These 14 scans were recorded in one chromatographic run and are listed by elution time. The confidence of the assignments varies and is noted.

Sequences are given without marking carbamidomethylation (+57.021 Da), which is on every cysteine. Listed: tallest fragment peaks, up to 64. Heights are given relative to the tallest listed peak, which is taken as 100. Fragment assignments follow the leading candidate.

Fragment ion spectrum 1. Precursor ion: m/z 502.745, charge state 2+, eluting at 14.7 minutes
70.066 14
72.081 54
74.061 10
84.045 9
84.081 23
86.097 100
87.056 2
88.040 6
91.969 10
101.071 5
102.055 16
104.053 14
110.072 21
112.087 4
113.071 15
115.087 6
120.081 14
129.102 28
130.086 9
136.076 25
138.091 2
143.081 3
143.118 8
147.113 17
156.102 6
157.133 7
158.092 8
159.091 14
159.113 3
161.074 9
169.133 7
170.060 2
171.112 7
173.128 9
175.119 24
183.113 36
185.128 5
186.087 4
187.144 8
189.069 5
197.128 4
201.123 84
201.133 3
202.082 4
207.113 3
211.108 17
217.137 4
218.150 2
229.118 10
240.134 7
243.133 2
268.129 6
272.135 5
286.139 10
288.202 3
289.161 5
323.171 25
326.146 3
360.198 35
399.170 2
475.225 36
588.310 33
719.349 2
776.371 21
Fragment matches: imm. L/I at 86.10, a2+ at 201.12, imm. V at 72.08, y4+ at 475.23, y3+ at 360.20, y5+ at 588.31, y1+ at 175.12, y7+ at 776.37, b2-H2O+ at 211.11, a1+ at 102.06, imm. M at 104.05, b2+ at 229.12, b3+ at 286.14, internal-GM-CO at 161.07, imm. E-H2O at 84.05, y1-NH3+ at 158.09, b3-H2O+ at 268.13, imm. D at 88.04, internal-GM at 189.07, y2+ at 289.16, y2-NH3+ at 272.14, imm. R-NH3 at 112.09, internal-AN at 186.09, b4-H2O+ at 399.17, y6+ at 719.35, imm. N at 87.06
Peptide call: EVGMLDANR 0.99
Modified residues: none
Formula: C40H69N13O15S

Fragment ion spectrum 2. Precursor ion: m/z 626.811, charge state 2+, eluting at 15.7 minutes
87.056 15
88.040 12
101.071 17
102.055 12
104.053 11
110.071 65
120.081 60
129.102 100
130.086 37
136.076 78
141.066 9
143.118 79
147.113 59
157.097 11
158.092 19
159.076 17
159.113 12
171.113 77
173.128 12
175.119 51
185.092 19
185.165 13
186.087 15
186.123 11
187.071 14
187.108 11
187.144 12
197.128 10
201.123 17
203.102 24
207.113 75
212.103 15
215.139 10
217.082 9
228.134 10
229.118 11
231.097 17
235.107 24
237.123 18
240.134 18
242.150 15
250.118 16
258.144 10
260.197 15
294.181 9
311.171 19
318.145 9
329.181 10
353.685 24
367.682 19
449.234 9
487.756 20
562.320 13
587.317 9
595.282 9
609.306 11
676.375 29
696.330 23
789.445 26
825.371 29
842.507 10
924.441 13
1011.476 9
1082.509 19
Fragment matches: a2+ at 143.12, b2+ at 171.11, imm. F at 120.08, y1+ at 175.12, y7+ at 825.37, y6+ at 696.33, y10+ at 1082.51, y1-NH3+ at 158.09, b4-H2O+ at 311.17, internal-VAS-H2O at 240.13, b3+ at 242.15, y8+ at 924.44, imm. D at 88.04, imm. E at 102.06, b4+ at 329.18, internal-VAS at 258.14, y9+ at 1011.48, y5+ at 595.28
Peptide call: AVASVETTGFDR 0.98
Modified residues: none
Formula: C53H85N15O20

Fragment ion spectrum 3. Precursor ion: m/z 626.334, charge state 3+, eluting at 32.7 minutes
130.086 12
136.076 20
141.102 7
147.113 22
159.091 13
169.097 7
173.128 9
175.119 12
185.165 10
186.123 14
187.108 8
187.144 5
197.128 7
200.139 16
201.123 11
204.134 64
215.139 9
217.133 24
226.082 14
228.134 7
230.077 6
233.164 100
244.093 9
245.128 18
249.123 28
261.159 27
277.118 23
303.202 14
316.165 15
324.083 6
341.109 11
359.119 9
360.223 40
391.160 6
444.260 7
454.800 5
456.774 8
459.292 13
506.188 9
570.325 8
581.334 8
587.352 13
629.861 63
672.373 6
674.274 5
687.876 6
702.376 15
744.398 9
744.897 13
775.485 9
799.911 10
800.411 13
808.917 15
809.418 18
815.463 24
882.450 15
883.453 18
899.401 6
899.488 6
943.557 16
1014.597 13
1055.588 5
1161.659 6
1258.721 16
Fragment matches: no ion series assigned
Peptide call: not identified

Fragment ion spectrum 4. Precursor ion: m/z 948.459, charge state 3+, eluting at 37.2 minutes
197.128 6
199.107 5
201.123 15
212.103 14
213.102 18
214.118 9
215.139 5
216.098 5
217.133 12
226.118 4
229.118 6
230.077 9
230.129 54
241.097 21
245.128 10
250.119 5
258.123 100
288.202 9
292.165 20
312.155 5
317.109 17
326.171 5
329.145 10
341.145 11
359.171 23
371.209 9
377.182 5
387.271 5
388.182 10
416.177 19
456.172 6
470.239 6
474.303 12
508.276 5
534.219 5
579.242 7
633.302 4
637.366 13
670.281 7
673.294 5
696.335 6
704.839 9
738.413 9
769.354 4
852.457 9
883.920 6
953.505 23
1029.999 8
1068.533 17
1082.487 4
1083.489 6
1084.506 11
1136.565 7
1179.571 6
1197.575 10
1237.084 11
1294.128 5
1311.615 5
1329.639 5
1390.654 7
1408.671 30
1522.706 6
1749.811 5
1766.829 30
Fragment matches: no ion series assigned
Peptide call: unidentified

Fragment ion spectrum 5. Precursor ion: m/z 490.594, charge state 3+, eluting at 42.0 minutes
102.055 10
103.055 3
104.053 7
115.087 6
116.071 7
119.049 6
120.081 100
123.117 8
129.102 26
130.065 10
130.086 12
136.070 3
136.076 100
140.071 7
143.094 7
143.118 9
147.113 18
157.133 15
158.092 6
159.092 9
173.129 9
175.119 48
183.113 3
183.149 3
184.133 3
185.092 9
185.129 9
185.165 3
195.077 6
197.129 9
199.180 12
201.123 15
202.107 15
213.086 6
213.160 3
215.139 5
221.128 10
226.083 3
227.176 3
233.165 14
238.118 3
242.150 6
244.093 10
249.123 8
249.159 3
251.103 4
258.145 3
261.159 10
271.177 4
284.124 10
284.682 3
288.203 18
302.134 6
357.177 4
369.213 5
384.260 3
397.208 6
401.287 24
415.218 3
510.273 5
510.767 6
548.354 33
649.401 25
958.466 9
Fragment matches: no ion series assigned
Peptide call: unassigned

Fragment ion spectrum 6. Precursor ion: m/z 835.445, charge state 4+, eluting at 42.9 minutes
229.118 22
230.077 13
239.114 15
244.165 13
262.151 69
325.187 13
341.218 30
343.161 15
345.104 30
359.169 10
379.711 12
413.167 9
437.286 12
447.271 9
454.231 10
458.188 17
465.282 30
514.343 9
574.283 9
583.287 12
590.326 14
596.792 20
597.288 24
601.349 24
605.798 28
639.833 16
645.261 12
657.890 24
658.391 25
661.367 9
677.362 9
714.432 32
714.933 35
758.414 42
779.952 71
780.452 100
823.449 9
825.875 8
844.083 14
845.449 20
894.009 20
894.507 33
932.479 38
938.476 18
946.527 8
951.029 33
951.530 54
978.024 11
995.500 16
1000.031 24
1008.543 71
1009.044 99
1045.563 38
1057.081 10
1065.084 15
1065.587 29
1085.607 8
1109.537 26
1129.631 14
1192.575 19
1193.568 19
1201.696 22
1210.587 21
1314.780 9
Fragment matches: no ion series assigned
Peptide call: no confident match

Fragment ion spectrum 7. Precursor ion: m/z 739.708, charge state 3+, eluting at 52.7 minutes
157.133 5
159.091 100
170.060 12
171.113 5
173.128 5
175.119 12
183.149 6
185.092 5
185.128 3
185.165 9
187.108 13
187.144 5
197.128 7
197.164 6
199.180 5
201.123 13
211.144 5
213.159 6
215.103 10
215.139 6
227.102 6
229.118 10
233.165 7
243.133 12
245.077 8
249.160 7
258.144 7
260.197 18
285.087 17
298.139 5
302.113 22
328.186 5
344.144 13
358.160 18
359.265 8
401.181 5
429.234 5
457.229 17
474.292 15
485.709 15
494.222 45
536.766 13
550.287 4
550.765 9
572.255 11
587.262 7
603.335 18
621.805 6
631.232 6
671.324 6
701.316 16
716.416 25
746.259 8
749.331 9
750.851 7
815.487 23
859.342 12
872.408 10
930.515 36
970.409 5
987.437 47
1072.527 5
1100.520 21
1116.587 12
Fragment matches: no ion series assigned
Peptide call: unknown

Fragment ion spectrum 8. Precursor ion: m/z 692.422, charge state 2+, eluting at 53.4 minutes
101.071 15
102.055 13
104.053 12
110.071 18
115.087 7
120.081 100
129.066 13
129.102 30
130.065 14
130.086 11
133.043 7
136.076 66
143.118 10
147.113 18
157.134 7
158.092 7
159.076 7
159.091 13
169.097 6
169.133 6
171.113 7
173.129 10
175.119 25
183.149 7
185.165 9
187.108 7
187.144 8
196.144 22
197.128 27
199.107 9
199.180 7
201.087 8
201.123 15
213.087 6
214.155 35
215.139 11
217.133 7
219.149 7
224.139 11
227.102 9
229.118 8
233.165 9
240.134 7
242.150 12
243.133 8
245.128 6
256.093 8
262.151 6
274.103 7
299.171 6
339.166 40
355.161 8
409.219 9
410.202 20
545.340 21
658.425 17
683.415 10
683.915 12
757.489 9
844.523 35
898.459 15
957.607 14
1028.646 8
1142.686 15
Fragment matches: no ion series assigned
Peptide call: no peptide assigned

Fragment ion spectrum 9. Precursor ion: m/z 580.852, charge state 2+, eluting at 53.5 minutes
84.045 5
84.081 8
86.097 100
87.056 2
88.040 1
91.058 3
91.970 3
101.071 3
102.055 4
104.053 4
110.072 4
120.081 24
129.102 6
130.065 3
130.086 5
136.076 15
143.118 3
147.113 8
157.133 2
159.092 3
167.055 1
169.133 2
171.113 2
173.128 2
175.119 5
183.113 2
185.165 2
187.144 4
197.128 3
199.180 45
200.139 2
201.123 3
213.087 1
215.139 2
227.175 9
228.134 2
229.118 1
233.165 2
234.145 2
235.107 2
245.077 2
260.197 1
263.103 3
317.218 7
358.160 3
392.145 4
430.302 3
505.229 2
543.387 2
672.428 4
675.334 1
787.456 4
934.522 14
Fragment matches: no ion series assigned
Peptide call: unknown

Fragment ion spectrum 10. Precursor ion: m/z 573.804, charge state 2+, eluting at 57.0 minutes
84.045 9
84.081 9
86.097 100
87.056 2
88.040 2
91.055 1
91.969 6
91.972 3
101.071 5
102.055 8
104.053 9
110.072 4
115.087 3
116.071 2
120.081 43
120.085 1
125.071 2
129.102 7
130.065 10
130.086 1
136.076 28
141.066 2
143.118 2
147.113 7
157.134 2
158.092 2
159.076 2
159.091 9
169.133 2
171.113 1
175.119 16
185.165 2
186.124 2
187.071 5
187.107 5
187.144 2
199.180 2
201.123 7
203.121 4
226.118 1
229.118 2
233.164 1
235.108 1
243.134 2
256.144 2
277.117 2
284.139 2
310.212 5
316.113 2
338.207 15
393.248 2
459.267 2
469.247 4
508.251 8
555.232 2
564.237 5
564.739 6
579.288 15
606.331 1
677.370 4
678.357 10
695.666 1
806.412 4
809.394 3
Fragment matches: imm. L/I at 86.10, imm. F at 120.08, y1+ at 175.12, b3+ at 338.21, y5+ at 579.29, y6+ at 678.36, a1+ at 84.05, imm. M at 104.05, y4+ at 508.25, imm. E at 102.06, imm. Q at 101.07, a3+ at 310.21, b4+ at 469.25, y7+ at 809.39, internal-VA-CO at 143.12, y1-NH3+ at 158.09, internal-FE at 277.12, internal-VA at 171.11
Peptide call: [Gln->pyro-Glu]-QLLMVAGFER 0.65

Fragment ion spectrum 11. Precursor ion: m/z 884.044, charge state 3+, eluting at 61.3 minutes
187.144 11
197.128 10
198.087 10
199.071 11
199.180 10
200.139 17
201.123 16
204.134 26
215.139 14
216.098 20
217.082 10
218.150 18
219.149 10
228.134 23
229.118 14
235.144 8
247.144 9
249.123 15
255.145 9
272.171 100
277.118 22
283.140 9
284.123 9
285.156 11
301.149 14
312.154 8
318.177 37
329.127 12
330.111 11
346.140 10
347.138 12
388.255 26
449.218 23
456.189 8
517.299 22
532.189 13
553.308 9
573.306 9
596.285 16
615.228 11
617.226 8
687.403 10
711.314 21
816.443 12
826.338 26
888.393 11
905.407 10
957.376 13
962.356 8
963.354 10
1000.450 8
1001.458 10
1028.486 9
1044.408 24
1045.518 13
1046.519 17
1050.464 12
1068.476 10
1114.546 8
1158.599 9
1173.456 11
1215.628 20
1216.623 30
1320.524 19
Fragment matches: y3+ at 318.18, y7+ at 826.34, y2+ at 204.13, y9+ at 1044.41, y4+ at 449.22, y6+ at 711.31, y11+ at 1320.52, y5+ at 596.29, y3-NH3+ at 301.15, y8+ at 957.38, b12-H2O+ at 1050.46, b11-NH3+ at 888.39, y10+ at 1173.46, b12+ at 1068.48, b11+ at 905.41
Peptide call: ATNGFGAASAGYYVFESMDDFMNGK 0.99
Modified residues: none
Formula: C117H164N28O39S2
Probable co-eluting peptide: QSMPGMMDTILNLGLNDEAVEGLAK [z=3] - b2+ at 216.10, y2+ at 218.15, b3+ at 347.14, y4+ at 388.26, y5+ at 517.30, y7+ at 687.40, y8+ at 816.44, y10+ at 1045.52, y11+ at 1158.60, y12+ at 1215.63

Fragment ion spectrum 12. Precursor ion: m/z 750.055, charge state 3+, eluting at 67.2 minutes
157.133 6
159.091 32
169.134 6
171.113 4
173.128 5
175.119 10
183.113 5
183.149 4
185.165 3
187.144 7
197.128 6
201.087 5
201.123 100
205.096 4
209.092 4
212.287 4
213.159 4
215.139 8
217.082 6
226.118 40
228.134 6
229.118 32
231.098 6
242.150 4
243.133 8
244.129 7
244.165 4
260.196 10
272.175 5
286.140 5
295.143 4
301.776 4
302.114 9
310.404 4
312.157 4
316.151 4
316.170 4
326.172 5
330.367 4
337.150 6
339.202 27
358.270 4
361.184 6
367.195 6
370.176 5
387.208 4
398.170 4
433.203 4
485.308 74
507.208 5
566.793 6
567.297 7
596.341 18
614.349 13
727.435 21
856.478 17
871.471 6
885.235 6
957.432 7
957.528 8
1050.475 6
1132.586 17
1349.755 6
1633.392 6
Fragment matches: a2+ at 201.12, y4+ at 485.31, internal-PQ at 226.12, b2+ at 229.12, imm. W at 159.09, internal-PQL at 339.20, y6+ at 727.44, y5-H2O+ at 596.34, y7+ at 856.48, y5+ at 614.35, y2+ at 260.20, internal-DW at 302.11, y8+ at 957.53, internal-LT at 215.14, internal-EL at 243.13, internal-LT-CO at 187.14, internal-DK at 244.13, internal-TE at 231.10, internal-LT-H2O at 197.13, y14++ at 871.47, b4+ at 507.21, internal-QL at 242.15
Peptide call: DLYDWIDKELTEIEPQLK 0.90
Modified residues: none
Formula: C103H158N22O34

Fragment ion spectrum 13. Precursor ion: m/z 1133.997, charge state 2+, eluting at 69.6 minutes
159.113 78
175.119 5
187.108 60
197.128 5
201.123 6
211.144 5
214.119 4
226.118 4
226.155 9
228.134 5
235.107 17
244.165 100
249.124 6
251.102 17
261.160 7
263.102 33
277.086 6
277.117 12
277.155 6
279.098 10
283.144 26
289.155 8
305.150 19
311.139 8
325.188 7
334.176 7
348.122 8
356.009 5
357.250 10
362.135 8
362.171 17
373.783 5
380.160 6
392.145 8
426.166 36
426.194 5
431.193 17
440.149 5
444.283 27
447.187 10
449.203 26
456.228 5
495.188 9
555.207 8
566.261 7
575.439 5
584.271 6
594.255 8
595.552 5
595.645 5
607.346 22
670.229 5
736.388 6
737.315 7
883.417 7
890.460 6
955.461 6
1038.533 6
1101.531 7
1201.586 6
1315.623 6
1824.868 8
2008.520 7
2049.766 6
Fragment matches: y2+ at 244.17, a2+ at 159.11, b2+ at 187.11, internal-FDY at 426.17, internal-FD at 263.10, y4+ at 444.28, internal-YF-CO at 283.14, b4+ at 449.20, y5+ at 607.35, internal-FD-CO at 235.11, b4-H2O+ at 431.19, internal-YS at 251.10, internal-VFD at 362.17, internal-FE at 277.12, y3+ at 357.25, internal-DY at 279.10, y2-H2O+ at 226.16, internal-FAM[Oxidation]E at 495.19, internal-DYFE at 555.21, internal-AM[Oxidation]E at 348.12, internal-YF at 311.14, b5-H2O+ at 594.26, internal-FED at 392.15, y7+ at 883.42, y9+ at 1101.53, b3+ at 334.18, y8-CH4SO+ at 890.46, internal-FE-CO at 249.12, internal-M[Oxidation]E at 277.09, y6+ at 736.39, y11-CH4SO+ at 1315.62, internal-SL at 201.12, internal-M[Oxidation]EY at 440.15, internal-LP at 211.14
Peptide call: SVFDYFEDYFAM[Oxidation]EYSLPK 0.99
Modified residues: oxidation on M12
Formula: C108H143N19O33S

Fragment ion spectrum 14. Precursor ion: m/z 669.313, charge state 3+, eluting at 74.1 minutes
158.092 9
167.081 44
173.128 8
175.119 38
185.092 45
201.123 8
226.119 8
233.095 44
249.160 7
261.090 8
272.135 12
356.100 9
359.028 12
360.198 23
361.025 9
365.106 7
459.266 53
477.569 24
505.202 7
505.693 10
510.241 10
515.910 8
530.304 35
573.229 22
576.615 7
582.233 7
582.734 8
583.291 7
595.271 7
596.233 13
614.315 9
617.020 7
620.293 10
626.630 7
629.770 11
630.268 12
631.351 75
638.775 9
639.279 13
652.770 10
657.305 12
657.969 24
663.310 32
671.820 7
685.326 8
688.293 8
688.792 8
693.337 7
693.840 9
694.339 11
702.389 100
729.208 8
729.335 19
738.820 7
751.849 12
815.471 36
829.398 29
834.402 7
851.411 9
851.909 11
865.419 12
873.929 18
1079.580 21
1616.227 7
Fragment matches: no ion series assigned
Peptide call: not identified

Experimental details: Enzyme: trypsin. Acquired on Q Exactive with HCD.